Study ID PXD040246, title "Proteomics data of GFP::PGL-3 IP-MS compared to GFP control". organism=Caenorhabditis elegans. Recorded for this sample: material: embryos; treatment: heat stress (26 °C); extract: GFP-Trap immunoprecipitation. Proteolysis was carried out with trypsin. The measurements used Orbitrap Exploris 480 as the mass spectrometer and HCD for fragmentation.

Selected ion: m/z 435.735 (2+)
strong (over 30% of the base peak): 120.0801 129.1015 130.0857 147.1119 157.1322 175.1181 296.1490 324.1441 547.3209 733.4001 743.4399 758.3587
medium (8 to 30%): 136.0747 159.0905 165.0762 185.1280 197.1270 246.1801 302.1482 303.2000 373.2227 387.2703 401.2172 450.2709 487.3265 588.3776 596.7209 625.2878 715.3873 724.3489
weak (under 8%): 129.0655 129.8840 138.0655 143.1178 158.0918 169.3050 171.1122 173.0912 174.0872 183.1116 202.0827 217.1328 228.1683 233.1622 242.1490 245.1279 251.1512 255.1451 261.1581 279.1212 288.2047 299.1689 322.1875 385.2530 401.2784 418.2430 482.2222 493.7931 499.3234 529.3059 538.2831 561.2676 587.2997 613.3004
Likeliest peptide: HWPFGVK - 0.99
Modifications: none; Formula: C44H59N11O8; Calculated mass: 869.4548 Da; Explained intensity: 61%; Bonds covered: 6 of 6; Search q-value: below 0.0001; From protein: Heat shock protein 70 (CELE_F44E5.4, G5ECU5); Protein's organism: Caenorhabditis elegans; Observed mass: 869.455 Da; Order taken from the database: none
Fragment assignments: 120.0801: imm F; 129.1015: y1-H2O; 130.0857: y1-NH3; 147.1119: y1; 159.0905: imm W; 217.1328: int. PF-CO; 228.1683: y2-H2O; 245.1279: int. PF; 246.1801: y2; 296.1490: a2; 302.1482: int. PFG; 303.2000: y3; 324.1441: b2; 401.2172: int. PFGV; 450.2709: y4; 547.3209: y5; 625.2878: b5; 724.3489: b6; 733.4001: y6